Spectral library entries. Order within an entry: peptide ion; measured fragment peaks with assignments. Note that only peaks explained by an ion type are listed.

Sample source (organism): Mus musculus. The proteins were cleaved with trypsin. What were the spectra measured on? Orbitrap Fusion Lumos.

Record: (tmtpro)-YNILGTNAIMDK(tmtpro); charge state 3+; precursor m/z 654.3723
158.092 = 0.026 = internal NA-CO
159.076 = 0.022 = internal GT
186.087 = 0.031 = internal NA
216.098 = 0.053 = internal TN
255.109 = 0.054 = internal GTN-H2O
273.119 = 0.038 = internal GTN
287.134 = 0.033 = internal TNA
305.214 = 0.094 = whole tag
344.156 = 0.069 = internal GTNA
451.320 = 0.318 = y1
468.278 = 0.116 = b1
566.347 = 0.372 = y2
582.320 = 0.565 = b2
667.410 = 0.168 = a3
695.404 = 1.000 = b3
697.387 = 0.527 = y3
780.494 = 0.036 = a4
791.458 = 0.035 = b4-NH3
808.488 = 0.454 = b4
810.477 = 0.049 = y4
865.509 = 0.110 = b5
948.553 = 0.057 = b6-H2O
966.559 = 0.070 = b6
1062.595 = 0.037 = b7-H2O
1080.599 = 0.073 = b7
1133.625 = 0.049 = b8-H2O
1151.638 = 0.278 = b8
ID confidence: very strong, 99%

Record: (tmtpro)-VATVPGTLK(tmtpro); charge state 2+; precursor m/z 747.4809
155.081 = 0.036 = internal PG
238.118 = 0.031 = internal PGT-H2O
254.149 = 0.025 = internal VPG
256.129 = 0.068 = internal PGT
305.214 = 0.379 = whole tag
369.213 = 0.025 = internal ATVP
376.287 = 0.242 = a1
404.282 = 0.526 = b1
447.324 = 0.026 = a2
451.319 = 0.476 = y1
475.319 = 0.417 = b2
548.372 = 0.130 = a3
558.356 = 0.200 = b3-H2O
564.403 = 0.124 = y2
576.367 = 0.738 = b3
647.440 = 0.151 = y3-H2O
657.425 = 0.194 = b4-H2O
665.452 = 0.051 = y3
675.435 = 0.347 = b4
722.472 = 0.054 = y4
801.513 = 0.077 = y5-H2O
819.524 = 1.000 = y5
918.592 = 0.053 = y6
930.557 = 0.029 = b7
1019.638 = 0.024 = y7
1090.681 = 0.033 = y8
ID confidence: very strong, 99%

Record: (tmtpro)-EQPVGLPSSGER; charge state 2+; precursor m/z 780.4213
158.092 = 0.097 = y1-NH3
175.118 = 0.519 = y1
185.092 = 0.067 = internal PS
187.071 = 0.064 = internal GE
254.149 = 0.267 = internal PVG
274.103 = 0.068 = internal SGE
305.214 = 0.212 = whole tag
325.187 = 0.068 = internal QPV
367.234 = 0.075 = internal PVGL
406.261 = 0.158 = a1
431.188 = 0.105 = y4-NH3
434.256 = 0.717 = b1
448.214 = 0.124 = y4
458.188 = 0.183 = internal PSSGE
518.219 = 0.064 = y5-NH3
534.320 = 0.143 = a2
562.315 = 0.606 = b2
614.288 = 0.070 = y6-H2O
615.272 = 0.409 = y6-NH3
632.299 = 0.562 = y6
730.442 = 0.081 = a4
745.382 = 0.108 = y7
758.434 = 0.137 = b4
771.416 = 0.205 = prec-H2O^2
802.404 = 0.302 = y8
815.457 = 0.310 = b5
900.545 = 0.110 = a6
901.471 = 0.095 = y9
928.541 = 0.170 = b6
980.515 = 0.097 = y10-H2O
981.495 = 0.153 = y10-NH3
998.524 = 1.000 = y10
1108.571 = 0.169 = y11-H2O
1109.556 = 0.278 = y11-NH3
1126.581 = 0.474 = y11
ID confidence: very strong, 99%